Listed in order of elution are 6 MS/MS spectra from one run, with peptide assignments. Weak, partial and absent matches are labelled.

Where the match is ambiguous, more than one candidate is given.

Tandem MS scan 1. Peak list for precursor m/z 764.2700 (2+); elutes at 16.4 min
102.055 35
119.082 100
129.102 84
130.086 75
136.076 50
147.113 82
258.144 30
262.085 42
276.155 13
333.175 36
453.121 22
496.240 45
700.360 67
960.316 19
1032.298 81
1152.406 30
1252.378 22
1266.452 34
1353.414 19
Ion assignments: y1 +K 147.11, y2 +E 276.16, y3 +G 333.18, y4 +Y 496.24, y9 1152.41, y10 +N 1266.45, b2 +TC(+57.02) 262.09, b8 1032.30, b10 +YG 1252.38, y1-H2O 129.10, y1-NH3 130.09, y2-H2O 258.14, immonium E 102.06, immonium Y 136.08
Match: TC(+57.02)NC(+57.02)ETEDYGEK and a sodium ion in place of a proton (+21.982 Da), position not fixed by the fragments, strong

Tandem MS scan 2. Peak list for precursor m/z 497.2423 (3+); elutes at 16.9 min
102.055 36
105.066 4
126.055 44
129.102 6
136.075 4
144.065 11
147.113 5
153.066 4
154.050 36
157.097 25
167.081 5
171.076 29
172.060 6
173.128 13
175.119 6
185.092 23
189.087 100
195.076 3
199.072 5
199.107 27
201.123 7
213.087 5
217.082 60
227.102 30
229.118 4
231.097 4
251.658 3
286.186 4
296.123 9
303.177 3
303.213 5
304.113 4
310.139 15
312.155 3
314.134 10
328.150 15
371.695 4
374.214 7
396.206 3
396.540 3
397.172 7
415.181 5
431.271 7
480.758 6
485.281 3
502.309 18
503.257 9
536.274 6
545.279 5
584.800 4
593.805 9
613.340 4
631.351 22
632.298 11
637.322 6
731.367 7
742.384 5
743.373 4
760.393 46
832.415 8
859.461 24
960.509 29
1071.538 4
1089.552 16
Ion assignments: y1 +K 147.11, y4 +RQA 502.31, y4 2+ 251.66, y5 +E 631.35, y6 +E 760.39, y1-H2O 129.10, y2-NH3 201.12, y4-NH3 485.28, y5-H2O 613.34, y6-H2O 742.38, y6-NH3 743.37, y6-H2O 2+ 371.70, a1 102.06, a2 231.10, a3 328.15
Match: EEPFPEEERQAK selected as M+1, weak

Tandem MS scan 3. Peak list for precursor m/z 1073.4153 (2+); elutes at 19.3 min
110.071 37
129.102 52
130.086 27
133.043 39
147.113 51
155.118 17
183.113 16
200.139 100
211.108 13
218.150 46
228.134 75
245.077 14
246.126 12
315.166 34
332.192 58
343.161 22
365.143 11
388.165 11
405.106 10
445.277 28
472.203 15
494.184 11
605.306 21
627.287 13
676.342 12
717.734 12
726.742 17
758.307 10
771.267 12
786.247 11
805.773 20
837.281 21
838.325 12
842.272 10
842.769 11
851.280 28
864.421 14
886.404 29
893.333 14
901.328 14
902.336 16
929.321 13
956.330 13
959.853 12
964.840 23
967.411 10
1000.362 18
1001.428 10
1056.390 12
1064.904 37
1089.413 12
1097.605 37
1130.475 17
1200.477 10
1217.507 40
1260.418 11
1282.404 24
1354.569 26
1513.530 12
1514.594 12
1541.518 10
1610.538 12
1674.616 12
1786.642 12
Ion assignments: y1 +K 147.11, y2 +A 218.15, y3 +N 332.19, y4 +L 445.28, y5 +C(+57.02) 605.31, y6 +A 676.34, y8 +ST 864.42, y9 +D(+21.98) 1001.43, y10 +E 1130.48, y11 +S 1217.51, y12 +H 1354.57, y13 +C(+57.02) 1514.59, y14 +C(+57.02) 1674.62, y15 2+ +E 902.34, y16 2+ +D 959.85, b2 +NL 228.13, b3 +D 343.16, b4 +E 472.20, b7 +C(+57.02)C(+57.02)H 929.32, b10 +SED(+21.98) 1282.40, b13 +STA 1541.52, b13 2+ 771.27, b14 2+ +C(+57.02) 851.28, b16 2+ +LN 964.84, b17 2+ +A 1000.36, y1-H2O 129.10, y1-NH3 130.09, y11-NH3 1200.48, y15-NH3 1786.64, y15-H2O 2+ 893.33, b2-NH3 211.11, b12-H2O 2+ 726.74, b14-H2O 2+ 842.27, b14-NH3 2+ 842.77, b16-NH3 2+ 956.33, a2 200.14, a3 315.17, a7 901.33, a13 1513.53, precursor-NH3 2+ 1064.90, internal-DE 245.08, internal-C(+57.02)LN 388.17, internal-DEC(+57.02) 405.11, immonium H 110.07, immonium C(cam) 133.04
Match: NLDEC(+57.02)C(+57.02)HSEDSTAC(+57.02)LNAK, carrying a sodium ion in place of a proton (+21.982 Da) at an undetermined site, strong

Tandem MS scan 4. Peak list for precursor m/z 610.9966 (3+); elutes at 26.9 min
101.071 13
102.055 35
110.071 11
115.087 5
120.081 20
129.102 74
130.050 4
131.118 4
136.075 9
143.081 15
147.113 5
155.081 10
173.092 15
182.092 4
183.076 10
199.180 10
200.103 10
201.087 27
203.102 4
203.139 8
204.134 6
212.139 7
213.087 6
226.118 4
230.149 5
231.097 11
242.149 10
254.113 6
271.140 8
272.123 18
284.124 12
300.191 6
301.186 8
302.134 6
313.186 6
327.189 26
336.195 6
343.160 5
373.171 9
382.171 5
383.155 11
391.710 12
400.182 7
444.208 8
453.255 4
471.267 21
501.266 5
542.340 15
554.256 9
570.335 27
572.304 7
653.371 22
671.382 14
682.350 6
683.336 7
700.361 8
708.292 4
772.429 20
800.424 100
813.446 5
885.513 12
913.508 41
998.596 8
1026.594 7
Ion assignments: no assignments
Match: unassigned

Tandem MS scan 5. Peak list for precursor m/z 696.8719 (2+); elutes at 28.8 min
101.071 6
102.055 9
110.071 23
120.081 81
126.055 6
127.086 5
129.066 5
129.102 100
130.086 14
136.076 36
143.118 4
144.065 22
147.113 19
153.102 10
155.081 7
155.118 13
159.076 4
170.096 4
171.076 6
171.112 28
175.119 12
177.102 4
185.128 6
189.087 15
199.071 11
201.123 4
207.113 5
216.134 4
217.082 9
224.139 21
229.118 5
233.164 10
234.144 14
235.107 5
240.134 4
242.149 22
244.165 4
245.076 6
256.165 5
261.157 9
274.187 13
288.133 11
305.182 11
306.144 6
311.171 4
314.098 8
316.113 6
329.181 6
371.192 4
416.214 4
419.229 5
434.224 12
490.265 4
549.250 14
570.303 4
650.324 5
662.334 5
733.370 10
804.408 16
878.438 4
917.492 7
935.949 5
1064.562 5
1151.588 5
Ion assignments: y1 +K 147.11, y8 917.49, y9 +F 1064.56, y10 +S 1151.59, b2 +QL 242.15, b3 +S 329.18, y1-H2O 129.10, y1-NH3 130.09, b2-H2O 224.14, b3-H2O 311.17, a1 101.07, immonium F 120.08
Match: QLSFSLSSE(+57.02)PIK, very weak

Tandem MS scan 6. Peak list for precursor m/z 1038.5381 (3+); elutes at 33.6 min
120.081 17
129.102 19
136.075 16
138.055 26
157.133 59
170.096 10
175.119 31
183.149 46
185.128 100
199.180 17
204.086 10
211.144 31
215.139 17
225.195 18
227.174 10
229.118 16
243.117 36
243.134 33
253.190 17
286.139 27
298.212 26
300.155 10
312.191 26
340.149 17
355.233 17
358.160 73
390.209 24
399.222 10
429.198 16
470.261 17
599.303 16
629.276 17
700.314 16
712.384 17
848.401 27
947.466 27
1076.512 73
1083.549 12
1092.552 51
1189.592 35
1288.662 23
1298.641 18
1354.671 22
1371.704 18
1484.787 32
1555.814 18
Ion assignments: y1 +R 175.12, y3 +SQ 390.21, y7 848.40, y8 +V 947.47, y9 +E 1076.51, y10 +L 1189.59, y11 +V 1288.66, b2 +AI 185.13, b3 +L 298.21, b5 +E(+57.02)D 599.30, b6 +L 712.38, a2 157.13, internal-DLG 286.14, internal-DAL 300.16, internal-PLT 312.19, internal-DLGL 399.22, internal-PLTSDD 629.28
Match: AILE(+57.02)DLGLPLTSDDALMVLEVC(+57.02)QAVSQR, very weak or AILED(+57.02)LGLPLTSDDALMVLEVC(+57.02)QAVSQR, very weak or (+57.02)-AILEDLGLPLTSDDALMVLEVC(+57.02)QAVSQR, very weak
The site of the modification is ambiguous.

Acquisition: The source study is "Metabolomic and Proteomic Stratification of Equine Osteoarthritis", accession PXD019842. Organism: Equus caballus. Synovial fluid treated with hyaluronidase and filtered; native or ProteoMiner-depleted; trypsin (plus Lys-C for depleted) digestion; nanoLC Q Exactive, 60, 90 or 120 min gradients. Experimental condition: material: synovial fluid; extract: ProteoMiner depleted. Digestion was done with trypsin. MS/MS acquired on Q Exactive.